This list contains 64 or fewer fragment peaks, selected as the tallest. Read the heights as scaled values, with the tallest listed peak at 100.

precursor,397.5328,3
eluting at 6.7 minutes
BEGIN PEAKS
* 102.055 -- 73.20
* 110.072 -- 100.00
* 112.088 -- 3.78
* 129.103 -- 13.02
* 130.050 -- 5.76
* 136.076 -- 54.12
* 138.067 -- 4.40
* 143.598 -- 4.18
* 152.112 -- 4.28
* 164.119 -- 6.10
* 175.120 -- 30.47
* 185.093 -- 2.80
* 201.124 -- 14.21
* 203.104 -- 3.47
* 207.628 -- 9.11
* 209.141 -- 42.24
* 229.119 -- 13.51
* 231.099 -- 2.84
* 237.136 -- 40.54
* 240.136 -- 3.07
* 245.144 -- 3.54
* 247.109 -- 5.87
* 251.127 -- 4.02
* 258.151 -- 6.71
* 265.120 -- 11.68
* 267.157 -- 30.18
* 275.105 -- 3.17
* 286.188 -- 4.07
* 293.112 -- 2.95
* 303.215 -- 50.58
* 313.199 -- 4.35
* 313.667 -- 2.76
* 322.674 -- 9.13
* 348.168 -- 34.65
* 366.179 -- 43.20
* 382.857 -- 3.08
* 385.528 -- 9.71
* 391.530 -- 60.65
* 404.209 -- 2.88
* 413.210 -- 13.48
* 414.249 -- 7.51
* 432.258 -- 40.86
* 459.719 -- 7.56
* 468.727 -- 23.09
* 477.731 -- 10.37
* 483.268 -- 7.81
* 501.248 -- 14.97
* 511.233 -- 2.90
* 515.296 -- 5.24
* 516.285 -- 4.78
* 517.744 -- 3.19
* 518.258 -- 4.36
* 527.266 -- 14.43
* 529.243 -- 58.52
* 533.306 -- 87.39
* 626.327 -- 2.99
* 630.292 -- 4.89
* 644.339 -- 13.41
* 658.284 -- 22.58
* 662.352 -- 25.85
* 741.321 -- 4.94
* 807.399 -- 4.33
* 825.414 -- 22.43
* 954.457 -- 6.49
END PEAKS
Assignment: HVEYETEKR - secure
Modifications: none
Calculated monoisotopic mass: 1189.5728 Da
Precursor error: +3.2 ppm
Bonds covered: 8 of 8
Precursor neutral mass: 1189.577 Da
Peptide ends: one end was not made by the enzyme
Fragment assignments: [(175.120, "y1"), (303.215, "y2"), (152.112, "y2++"), (432.258, "y3"), (533.306, "y4"), (267.157, "y4++"), (662.352, "y5"), (825.414, "y6"), (413.210, "y6++"), (954.457, "y7"), (477.731, "y7++"), (527.266, "y8++"), (237.136, "b2"), (366.179, "b3"), (529.243, "b4"), (658.284, "b5"), (286.188, "y2-NH3"), (143.598, "y2-NH3++"), (414.249, "y3-H2O"), (207.628, "y3-H2O++"), (515.296, "y4-H2O"), (516.285, "y4-NH3"), (258.151, "y4-H2O++"), (644.339, "y5-H2O"), (322.674, "y5-H2O++"), (807.399, "y6-H2O"), (404.209, "y6-H2O++"), (468.727, "y7-H2O++"), (518.258, "y8-H2O++"), (348.168, "b3-H2O"), (511.233, "b4-H2O"), (741.321, "b6-H2O"), (209.141, "a2"), (501.248, "a4"), (630.292, "a5"), (391.530, "precursor-H2O+++"), (201.124, "internal VE-CO"), (203.104, "internal ET-CO"), (229.119, "internal VE"), (231.099, "internal ET"), (265.120, "internal EY-CO"), (275.105, "internal EY-H2O"), (293.112, "internal EY"), (102.055, "E immonium"), (110.072, "H immonium"), (112.088, "R-NH3 immonium"), (136.076, "Y immonium")]

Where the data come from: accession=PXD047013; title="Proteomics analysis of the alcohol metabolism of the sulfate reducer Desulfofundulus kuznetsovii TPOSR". The sample comes from Desulfofundulus sp. TPOSR. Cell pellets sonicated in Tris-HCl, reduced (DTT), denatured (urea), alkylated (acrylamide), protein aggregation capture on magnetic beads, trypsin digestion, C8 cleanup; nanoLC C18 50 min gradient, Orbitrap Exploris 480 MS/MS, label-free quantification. Sample conditions: strain: TPOSR (DSM 110707); genome: GCF_011393055.1; material: cells; treatment: methanol (20 mM) as electron donor; time: mid-exponential phase. Protein digestion was performed with trypsin. Peptides were fragmented with HCD and the spectra were recorded on Orbitrap Exploris 480.